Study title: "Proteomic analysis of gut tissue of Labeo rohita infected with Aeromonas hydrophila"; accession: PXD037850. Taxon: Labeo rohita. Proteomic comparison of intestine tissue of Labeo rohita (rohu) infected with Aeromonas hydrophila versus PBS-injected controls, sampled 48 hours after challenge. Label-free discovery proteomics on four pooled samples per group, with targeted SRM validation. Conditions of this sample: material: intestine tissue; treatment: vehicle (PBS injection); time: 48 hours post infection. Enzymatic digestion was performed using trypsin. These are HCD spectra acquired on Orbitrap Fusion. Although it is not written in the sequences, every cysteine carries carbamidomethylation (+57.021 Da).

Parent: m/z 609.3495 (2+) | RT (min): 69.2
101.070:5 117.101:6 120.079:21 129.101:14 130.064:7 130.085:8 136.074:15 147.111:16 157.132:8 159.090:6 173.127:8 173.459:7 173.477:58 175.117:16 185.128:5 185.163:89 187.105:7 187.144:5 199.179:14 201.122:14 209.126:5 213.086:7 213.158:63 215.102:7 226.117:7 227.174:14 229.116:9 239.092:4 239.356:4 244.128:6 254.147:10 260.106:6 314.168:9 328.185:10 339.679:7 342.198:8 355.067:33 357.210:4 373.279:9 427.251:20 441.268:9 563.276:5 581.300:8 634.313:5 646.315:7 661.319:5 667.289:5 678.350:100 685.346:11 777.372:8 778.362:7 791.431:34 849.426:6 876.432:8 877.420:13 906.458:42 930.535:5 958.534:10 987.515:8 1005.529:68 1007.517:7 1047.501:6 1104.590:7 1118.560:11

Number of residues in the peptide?
11 amino acid residues.

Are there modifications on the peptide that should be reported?
No, there is none to report.

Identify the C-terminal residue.
R (arginine).

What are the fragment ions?
m/z 175.117: y1 +R
m/z 581.300: y5
m/z 678.350: y6 +P
m/z 339.679: y6(2+)
m/z 791.431: y7 +L
m/z 906.458: y8 +D
m/z 1005.529: y9 +V
m/z 1104.590: y10 +V
m/z 213.158: b2 +LV
m/z 427.251: b4 +VD
m/z 661.319: y6-NH3
m/z 987.515: y9-H2O
m/z 185.163: a2
m/z 187.105: int VD-CO
m/z 201.122: int DL-CO
m/z 215.102: int VD
m/z 229.116: int DL
m/z 314.168: int VVD
m/z 328.185: int VDL
m/z 136.074: Y immonium

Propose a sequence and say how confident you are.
{"LVVDLPTYAAR": 0.99}